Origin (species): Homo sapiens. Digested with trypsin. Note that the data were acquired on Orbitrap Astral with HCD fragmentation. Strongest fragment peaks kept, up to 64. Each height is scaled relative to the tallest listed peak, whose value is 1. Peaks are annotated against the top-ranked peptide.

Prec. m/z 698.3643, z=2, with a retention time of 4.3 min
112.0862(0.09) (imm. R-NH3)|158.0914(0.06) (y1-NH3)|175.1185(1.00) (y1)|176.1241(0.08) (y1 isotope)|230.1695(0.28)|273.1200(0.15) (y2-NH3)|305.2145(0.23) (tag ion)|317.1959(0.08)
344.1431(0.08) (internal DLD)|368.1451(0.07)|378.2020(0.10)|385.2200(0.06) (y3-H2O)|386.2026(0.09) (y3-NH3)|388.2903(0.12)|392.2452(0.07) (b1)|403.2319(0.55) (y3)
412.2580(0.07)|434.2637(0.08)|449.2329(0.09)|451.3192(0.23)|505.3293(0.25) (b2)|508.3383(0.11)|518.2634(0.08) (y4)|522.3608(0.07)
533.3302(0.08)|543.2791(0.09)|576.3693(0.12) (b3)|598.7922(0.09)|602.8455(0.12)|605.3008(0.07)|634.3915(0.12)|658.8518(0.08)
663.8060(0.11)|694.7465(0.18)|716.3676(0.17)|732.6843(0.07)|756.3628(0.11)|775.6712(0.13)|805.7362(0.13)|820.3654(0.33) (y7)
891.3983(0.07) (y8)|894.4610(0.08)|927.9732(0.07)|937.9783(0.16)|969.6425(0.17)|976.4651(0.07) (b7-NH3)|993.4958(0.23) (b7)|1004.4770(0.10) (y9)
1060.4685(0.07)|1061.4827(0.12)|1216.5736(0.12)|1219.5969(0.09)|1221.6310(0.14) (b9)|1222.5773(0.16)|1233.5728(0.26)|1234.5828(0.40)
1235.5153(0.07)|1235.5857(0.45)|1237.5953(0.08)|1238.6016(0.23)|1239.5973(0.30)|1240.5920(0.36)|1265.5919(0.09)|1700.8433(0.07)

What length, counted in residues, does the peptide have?
It contains 10 residues.

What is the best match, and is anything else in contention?
[TMTpro]-SIAGNMDLDR
Confidence in the match: 0.99

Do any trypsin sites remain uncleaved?
None.

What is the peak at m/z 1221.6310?
The peak at m/z 1221.6310 is b9: the first 9 residues (SIAGNMDLD), charge 1+.

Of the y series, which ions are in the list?
y1, y3, y4, y7, y8 and y9.